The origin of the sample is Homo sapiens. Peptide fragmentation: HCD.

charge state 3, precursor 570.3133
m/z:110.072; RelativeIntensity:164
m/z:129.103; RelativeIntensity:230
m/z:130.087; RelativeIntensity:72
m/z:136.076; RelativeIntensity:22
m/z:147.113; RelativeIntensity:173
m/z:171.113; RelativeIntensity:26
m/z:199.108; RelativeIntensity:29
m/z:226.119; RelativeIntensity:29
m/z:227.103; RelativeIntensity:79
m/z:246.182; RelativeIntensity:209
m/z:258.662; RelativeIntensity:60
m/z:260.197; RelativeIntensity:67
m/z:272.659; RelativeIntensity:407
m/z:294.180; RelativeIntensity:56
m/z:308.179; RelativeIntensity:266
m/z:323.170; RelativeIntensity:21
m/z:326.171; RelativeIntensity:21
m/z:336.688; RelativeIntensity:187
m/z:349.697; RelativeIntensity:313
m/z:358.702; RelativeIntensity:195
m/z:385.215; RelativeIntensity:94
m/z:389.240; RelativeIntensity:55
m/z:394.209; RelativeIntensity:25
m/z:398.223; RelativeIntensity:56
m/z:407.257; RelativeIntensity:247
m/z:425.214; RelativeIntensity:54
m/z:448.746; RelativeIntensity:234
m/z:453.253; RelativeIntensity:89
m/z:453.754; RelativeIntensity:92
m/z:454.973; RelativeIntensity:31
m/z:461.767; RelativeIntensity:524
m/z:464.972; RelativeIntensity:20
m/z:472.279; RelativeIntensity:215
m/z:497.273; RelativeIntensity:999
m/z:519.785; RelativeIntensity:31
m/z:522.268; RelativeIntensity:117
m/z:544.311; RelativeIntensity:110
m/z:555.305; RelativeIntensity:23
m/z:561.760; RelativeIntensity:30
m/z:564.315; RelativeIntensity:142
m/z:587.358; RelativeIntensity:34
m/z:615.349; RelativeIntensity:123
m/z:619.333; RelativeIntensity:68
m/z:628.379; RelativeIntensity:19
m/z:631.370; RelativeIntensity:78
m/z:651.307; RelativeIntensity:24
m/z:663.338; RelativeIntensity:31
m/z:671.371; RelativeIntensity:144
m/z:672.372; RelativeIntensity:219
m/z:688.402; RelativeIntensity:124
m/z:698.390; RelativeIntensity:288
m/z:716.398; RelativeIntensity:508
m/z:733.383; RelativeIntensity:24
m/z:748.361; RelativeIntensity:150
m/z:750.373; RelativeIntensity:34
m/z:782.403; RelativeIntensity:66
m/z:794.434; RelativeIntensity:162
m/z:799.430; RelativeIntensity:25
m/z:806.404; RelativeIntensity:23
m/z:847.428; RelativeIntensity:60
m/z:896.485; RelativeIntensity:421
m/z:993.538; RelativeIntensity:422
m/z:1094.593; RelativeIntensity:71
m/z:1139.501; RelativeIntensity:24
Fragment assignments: y1 at 147.113 | y2 at 246.182 | y4 at 472.279 | y6 at 671.371 | y7 at 799.430 | y8 at 896.485 | y8++ at 448.746 | y9 at 993.538 | y9++ at 497.273 | y10 at 1094.593 | b3 at 407.257 | b4 at 544.311 | b4++ at 272.659 | b5 at 615.349 | b5++ at 308.179 | b6 at 716.398 | b6++ at 358.702 | b9++ at 519.785 | b10++ at 555.305 | b11++ at 619.333 | y1-H2O at 129.103 | y1-NH3 at 130.087 | y7-NH3 at 782.403 | b3-H2O at 389.240 | b6-H2O at 698.390 | b6-H2O++ at 349.697 | b7-H2O++ at 398.223 | a5 at 587.358 | a6 at 688.402 | precursor-H2O+++ at 564.315 | TP-CO internal at 171.113 | TP internal at 199.108 | PQ internal at 226.119 | PE internal at 227.103 | PPQ internal at 323.170 | PEV internal at 326.171 | PPQA internal at 394.209 | PQAQ internal at 425.214 | PPQAQ internal at 522.268 | PQAQPE internal at 651.307 | immonium H at 110.072
Likeliest peptide: RIHHATPPQAQPEVK
Estimated probability: 0.99
Alternative assignments: none in contention
Calculated mass: 1707.9169 Da
Precursor mass error: +0.7 ppm
Share of listed intensity explained: 77%
Backbone bonds with an ion: 11 of 14
Organism: Homo sapiens
Precursor neutral mass: 1707.918 Da
Order taken from the database: R1-H3, P12-E13